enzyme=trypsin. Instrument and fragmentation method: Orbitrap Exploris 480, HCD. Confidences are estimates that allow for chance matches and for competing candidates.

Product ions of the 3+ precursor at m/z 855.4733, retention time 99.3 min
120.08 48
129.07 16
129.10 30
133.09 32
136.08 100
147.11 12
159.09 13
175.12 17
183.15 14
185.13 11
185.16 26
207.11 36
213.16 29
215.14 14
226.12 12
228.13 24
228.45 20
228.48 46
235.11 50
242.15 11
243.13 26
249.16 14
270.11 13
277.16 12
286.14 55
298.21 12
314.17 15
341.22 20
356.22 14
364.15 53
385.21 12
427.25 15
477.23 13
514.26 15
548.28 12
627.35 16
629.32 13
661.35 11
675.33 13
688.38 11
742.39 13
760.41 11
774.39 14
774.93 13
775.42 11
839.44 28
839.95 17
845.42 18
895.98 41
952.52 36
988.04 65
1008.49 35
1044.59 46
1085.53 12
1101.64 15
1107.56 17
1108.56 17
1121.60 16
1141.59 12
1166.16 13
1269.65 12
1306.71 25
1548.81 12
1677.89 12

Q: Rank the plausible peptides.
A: YAELLAIIEELGKEIRPTYAGSK
ID confidence: confident

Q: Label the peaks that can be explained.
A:
y1-H2O 129.10
imm. Y 136.08
y1 147.11
a2 207.11
b2 235.11
internal-LLA 298.21
internal-AEL 314.17
internal-ELL 356.22
b3 364.15
internal-AELL 427.25
b4 477.23
b6 661.35
y14++ 774.93
y15++ 839.44
y16++ 895.98
y17++ 952.52
y18++ 988.04
y19++ 1044.59
y10 1121.60
y12 1306.71
y14 1548.81
y15 1677.89

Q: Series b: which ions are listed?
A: b2, b3, b4 and b6.

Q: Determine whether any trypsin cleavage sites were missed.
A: Missed cleavages: 1; C-terminal to K13.

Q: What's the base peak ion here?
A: m/z 136.08 is identified as imm. Y, representing the immonium ion of tyrosine.

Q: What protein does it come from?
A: Cyclin-dependent kinase 2-associated protein 1 (CDK2AP1, O14519), residues 63 to 85.